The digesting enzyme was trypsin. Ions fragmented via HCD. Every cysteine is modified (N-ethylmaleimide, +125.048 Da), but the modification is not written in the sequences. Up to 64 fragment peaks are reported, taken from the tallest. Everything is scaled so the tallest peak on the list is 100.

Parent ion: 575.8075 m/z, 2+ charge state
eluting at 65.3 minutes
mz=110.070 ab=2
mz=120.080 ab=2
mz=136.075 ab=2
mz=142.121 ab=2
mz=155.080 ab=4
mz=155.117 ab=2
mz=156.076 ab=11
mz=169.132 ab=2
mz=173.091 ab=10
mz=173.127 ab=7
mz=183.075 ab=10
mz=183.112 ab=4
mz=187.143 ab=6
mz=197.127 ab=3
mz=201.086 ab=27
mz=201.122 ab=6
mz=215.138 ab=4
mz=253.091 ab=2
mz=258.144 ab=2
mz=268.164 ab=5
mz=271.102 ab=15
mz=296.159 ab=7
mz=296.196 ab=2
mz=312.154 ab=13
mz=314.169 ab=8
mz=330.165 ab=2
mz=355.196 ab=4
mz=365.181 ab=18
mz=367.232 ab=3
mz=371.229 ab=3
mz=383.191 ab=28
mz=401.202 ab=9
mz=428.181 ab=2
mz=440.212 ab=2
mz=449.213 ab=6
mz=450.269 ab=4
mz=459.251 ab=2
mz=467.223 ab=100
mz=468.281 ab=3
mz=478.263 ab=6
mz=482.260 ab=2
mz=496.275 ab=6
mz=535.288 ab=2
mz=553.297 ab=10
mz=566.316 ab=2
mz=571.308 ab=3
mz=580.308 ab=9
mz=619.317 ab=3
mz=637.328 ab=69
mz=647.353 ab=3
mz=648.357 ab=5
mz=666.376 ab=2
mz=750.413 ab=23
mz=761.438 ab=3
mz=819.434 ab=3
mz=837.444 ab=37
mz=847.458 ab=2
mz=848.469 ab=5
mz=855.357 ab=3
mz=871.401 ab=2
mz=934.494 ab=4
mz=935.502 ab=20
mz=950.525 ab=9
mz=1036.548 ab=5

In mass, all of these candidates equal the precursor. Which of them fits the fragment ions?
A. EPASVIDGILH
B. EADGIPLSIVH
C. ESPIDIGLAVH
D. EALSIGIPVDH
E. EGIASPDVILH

D, which is EALSIGIPVDH. Matched b and y ions stand at 1 for A, 3 for B, 1 for C, 12 for D and 1 for E.

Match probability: 99%
Assigned peaks: 110.070: immonium H, 156.076: y1, 169.132: PV-CO internal, 173.091: a2, 173.127: LS-CO internal, 183.075: b2-H2O, 183.112: LS-H2O internal, 197.127: PV internal, 201.086: b2, 201.122: LS internal, 253.091: y2-H2O, 258.144: SIG internal, 268.164: GIP internal, 271.102: y2, 296.159: b3-H2O, 312.154: PVD internal, 314.169: b3, 367.232: GIPV internal, 371.229: LSIG internal, 383.191: b4-H2O, 401.202: b4, 449.213: y4-H2O, 467.223: y4, 496.275: b5-H2O, 553.297: b6-H2O, 571.308: b6, 580.308: y5, 619.317: y6-H2O, 637.328: y6, 666.376: b7-H2O, 750.413: y7, 819.434: y8-H2O, 837.444: y8, 950.525: y9